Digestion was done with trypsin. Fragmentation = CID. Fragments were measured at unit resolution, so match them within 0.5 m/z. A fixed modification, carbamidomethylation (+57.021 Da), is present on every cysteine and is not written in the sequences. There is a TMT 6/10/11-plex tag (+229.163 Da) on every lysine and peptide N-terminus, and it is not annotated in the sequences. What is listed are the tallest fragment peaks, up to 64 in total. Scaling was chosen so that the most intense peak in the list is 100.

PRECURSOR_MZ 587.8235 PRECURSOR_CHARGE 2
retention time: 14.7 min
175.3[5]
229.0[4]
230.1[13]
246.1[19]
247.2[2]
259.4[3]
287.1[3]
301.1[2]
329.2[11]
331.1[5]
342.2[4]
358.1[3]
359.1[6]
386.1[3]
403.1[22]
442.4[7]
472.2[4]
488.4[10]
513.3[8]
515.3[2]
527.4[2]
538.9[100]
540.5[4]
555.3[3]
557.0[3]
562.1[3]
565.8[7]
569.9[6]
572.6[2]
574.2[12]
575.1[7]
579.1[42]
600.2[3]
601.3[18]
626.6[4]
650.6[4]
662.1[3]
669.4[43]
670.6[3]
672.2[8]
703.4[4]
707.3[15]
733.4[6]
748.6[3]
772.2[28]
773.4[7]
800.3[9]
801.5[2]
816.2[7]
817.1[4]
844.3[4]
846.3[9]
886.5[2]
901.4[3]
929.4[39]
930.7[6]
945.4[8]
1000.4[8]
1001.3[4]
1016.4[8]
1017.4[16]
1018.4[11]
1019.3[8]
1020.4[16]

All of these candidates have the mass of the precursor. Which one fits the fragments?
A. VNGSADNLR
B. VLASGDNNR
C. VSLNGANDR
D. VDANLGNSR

Answer: B
Ion types: b and y; matched: 6 for A, 14 for B, 4 for C and 6 for D.

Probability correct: 99%
Ions assigned: a1 (301.1); b1 (329.2); y3-NH3 (386.1); y3 (403.1); b2 (442.4); b3 (513.3); precursor-H2O^2 (579.1); y6 (662.1); y7 (733.4); y8 (846.3); b7 (886.5); b8 (1000.4); b8 isotope (1001.3)